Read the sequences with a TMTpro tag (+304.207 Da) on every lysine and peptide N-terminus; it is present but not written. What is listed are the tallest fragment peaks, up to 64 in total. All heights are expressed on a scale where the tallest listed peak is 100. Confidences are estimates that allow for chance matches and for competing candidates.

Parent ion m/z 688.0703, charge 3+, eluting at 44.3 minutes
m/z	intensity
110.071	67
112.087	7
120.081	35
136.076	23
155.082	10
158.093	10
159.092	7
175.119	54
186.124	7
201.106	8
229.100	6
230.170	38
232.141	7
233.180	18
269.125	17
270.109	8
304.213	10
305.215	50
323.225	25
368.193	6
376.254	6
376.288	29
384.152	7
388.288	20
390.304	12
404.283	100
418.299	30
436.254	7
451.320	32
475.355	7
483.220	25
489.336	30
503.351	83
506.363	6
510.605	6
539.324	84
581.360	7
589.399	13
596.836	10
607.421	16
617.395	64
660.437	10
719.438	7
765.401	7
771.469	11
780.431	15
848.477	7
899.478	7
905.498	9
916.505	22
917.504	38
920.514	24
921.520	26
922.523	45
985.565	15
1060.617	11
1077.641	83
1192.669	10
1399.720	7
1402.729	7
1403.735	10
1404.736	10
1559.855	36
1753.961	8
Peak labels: 175.12 -> y1, 607.42 -> y2, 304.21 -> y2(2+), 1077.64 -> y6, 539.32 -> y6(2+), 1192.67 -> y7, 596.84 -> y7(2+), 1559.86 -> y11, 780.43 -> y11(2+), 404.28 -> b1, 503.35 -> b2, 771.47 -> b5, 985.57 -> b7, 158.09 -> y1-NH3, 719.44 -> y3-NH3, 1060.62 -> y6-NH3, 376.29 -> a1, 475.36 -> a2, 155.08 -> internal PG, 201.11 -> internal PM-CO, 229.10 -> internal PM, 269.13 -> internal PGN, 368.19 -> internal VPGN, 483.22 -> internal PGNVD, 112.09 -> R-NH3 immonium, 305.22 -> tag ion
Hits:
  VVPGNVDPMLEKR | 0.99
Modified residues: only the fixed ones; Chemical formula: C79[13C]14H158N20[15N]4O25S; Error: -0.5 ppm; Bond coverage: 7 of 12; From protein: CMP-N-acetylneuraminate-beta-galactosamide-alpha-2,3-sialyltransferase 1 (ST3GAL1, Q11201); Position in protein: 123-135; Taxon: Homo sapiens; Precursor neutral mass: 2061.189 Da; Residues the ladder does not order: P3-N5, P8-E11

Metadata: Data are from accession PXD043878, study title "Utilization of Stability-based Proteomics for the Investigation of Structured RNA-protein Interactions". Species sampled: Homo sapiens. Experimental condition: strain: LNCaP; material: nuclear lysate. The proteins had been digested by trypsin. Data were collected with HCD fragmentation on Orbitrap Exploris 480.